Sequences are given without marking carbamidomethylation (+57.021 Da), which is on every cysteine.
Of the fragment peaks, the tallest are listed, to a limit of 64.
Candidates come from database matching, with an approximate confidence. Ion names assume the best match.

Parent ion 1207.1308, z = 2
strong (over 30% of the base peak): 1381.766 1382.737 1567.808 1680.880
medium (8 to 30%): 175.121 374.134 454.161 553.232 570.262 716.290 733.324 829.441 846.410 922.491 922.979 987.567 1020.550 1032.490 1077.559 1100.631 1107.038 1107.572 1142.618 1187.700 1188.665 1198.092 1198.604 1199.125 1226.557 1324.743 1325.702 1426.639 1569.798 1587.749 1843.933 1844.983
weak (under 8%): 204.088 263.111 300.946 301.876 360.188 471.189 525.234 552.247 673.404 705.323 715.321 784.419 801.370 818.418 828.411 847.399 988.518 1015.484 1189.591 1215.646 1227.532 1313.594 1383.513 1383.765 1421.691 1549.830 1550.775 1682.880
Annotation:
175.121  y1 +R
673.404  y6
987.567  y10
1100.631  y11 +L
1187.700  y12 +S
1324.743  y13 +H
1381.766  y14 +G
1567.808  y15 +W
784.419  y15²⁺
922.491  y17²⁺ +YI
1020.550  y19²⁺ +PV
1077.559  y20²⁺ +N
374.134  b4
471.189  b5 +P
570.262  b6 +V
733.324  b7 +Y
846.410  b8 +I
1032.490  b9 +W
1226.557  b11 +GH
1313.594  b12 +S
1549.830  y15-H2O
454.161  b5-NH3
552.247  b6-H2O
553.232  b6-NH3
715.321  b7-H2O
716.290  b7-NH3
705.323  b13-NH3²⁺
1198.092  precursor-H2O²⁺
1198.604  precursor-NH3²⁺
Likeliest peptide: SGDNPVYIWGHSLGTGVATNLVR
Certainty: 99%
Modifications: none; Molecular formula: C107H165N31O33; Order taken from the database: S1-D3, G14-V17, A18-V22

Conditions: Taxon: Homo sapiens. For digestion, trypsin was used. MS instrument: Q Exactive | fragmentation: HCD.